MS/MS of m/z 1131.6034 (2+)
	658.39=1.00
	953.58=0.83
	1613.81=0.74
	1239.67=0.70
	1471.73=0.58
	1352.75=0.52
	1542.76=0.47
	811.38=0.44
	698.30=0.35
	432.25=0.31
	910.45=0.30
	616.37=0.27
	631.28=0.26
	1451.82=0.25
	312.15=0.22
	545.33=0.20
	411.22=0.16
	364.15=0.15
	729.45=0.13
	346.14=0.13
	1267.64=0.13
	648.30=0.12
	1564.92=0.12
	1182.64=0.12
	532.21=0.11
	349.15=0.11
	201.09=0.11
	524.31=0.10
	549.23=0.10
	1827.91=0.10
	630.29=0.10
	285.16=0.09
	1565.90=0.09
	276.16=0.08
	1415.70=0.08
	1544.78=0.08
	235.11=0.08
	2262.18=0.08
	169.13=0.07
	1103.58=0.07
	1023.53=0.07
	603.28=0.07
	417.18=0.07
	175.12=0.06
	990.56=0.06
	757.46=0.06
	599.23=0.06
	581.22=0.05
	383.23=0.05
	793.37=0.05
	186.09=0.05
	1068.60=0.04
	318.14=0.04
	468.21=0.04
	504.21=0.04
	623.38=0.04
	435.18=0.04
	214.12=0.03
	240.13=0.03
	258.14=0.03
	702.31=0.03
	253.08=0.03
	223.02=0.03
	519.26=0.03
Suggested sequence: DGDPVDVLVLGNDPVVPSSVIR
P(correct): 0.99
Mods: none
Calculated monoisotopic mass: 2261.1903 Da
Precursor mass error: +0.8 ppm
Share of listed intensity explained: 50%
Bond coverage: 11 of 21
From protein: Inorganic pyrophosphatase (ppa, A0A060HJW0)
Measured neutral mass: 2261.192 Da
Order not shown by the fragments: D1-D6, P14-V15, P17-I21
Fragment assignments:
  175.12 y1
  285.16 int(LGN)
  312.15 int(DPV)
  383.23 int(VVPS)
  411.22 int(PVDV)
  524.31 int(PVDVL)
  581.22 b6-H2O
  599.23 b6
  623.38 int(PVDVLV)
  658.39 y6
  698.30 b7
  757.46 y7
  793.37 b8-H2O
  811.38 b8
  910.45 b9
  953.58 y9
  1023.53 b10
  1068.60 y10
  1182.64 y11
  1239.67 y12
  1352.75 y13
  1451.82 y14

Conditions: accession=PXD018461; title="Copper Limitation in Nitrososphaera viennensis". The sample was taken from Nitrososphaera viennensis EN76. Recorded for this sample: strain: EN76; material: cells; treatment: copper limitation (TETA chelator); time: 13 days; extract: TRIzol protein extract. The sample was digested using trypsin. The measurements were made on Q Exactive Plus. Multiply charged fragments may be listed at their singly charged m/z, since the data were charge-deconvoluted.